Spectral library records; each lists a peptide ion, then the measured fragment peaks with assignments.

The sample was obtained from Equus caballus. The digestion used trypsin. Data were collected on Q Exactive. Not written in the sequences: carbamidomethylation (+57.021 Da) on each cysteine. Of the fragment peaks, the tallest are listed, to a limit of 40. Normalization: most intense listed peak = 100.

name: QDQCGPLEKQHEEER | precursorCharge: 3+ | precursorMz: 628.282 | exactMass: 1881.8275
# m/z	rel_int (%)	ion
101.071	30	a1
110.071	12	immonium H
116.071	18
129.066	12
129.102	17
133.043	10	immonium C(cam)
155.081	12	int(GP)
173.092	15
175.118	22	y1
181.060	12
199.071	10
226.081	22	b2-H2O
227.066	21	b2-NH3
244.092	27	b2
304.160	31	y2
350.155	19	y5 2+
355.123	38	b3-NH3
372.150	16	b3
433.203	17	y3
478.231	22	y7 2+
533.749	14	y8-H2O 2+
541.577	34
542.751	12	y8 2+
562.245	25	y4
599.293	10	y9 2+
616.602	14
616.935	23
622.278	71	p-H2O 3+
622.610	100	p-NH3 3+
647.821	40	y10 2+
676.332	68	y11 2+
699.303	38	y5
756.346	37	y12 2+
781.339	14
811.369	13	y13-H2O 2+
811.866	24	y13-NH3 2+
820.375	15	y13 2+
827.360	24	y6
955.455	18	y7
1084.497	12	y8
$$$$
Est. probability: 99%

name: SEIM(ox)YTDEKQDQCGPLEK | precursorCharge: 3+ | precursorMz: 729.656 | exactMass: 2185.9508
# m/z	rel_int (%)	ion
126.055	9
129.102	26	y1-H2O
130.086	8	y1-NH3
136.075	8	immonium Y
147.112	16	y1
154.049	11
166.053	8
171.076	15
180.101	32
189.087	54	a2
217.081	100	b2
240.133	10
258.144	12	y2-H2O
261.126	24	int(IM(ox))
276.155	12	y2
283.110	10	int(M(ox)Y-CO)
311.105	8	int(M(ox)Y)
330.165	27	b3
477.200	11	b4
486.291	10	y4
543.312	18	y5
598.603	7
601.794	7	y10 2+
657.964	10
666.314	16	y11 2+
703.343	13	y6
708.657	9
723.828	13	y12 2+
774.352	32	y13 2+
814.376	7	y7-NH3
831.402	11	y7
847.376	9	y14-NH3 2+
855.883	58	y14 2+
897.403	18	y15-CH4SO 2+
929.401	42	y15 2+
946.428	16	y8
953.949	9	y16-CH4SO 2+
985.944	14	y16 2+
1057.464	8	y9-NH3
1074.488	18	y9
$$$$
Est. probability: 99%

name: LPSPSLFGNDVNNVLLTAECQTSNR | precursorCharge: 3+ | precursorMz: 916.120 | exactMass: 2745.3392
# m/z	rel_int (%)	ion
121.028	13
126.055	23
138.055	95
167.033	12
168.065	48
175.118	15	y1
186.076	22
197.044	10
200.103	9
204.086	66
228.134	19
229.092	25	int(NN)
274.091	39
289.161	12	y2
292.101	10
298.175	13	b3
327.202	9	int(NVL)
328.161	9	int(VNN)
366.139	28
376.193	27	y3
477.240	27	y4
595.344	20	b6
605.298	16	y5
669.819	12
670.320	13
678.332	74
727.866	100
742.411	23	b7
765.329	46	y6
894.371	60	y7
965.408	61	y8
1028.503	29	b10
1066.456	99	y9
1127.572	26	b11
1179.540	67	y10
1241.613	19	b12
1292.624	53	y11
1355.656	30	b13
1454.729	13	b14
1455.728	14	b14 M+1
$$$$
Est. probability: 99%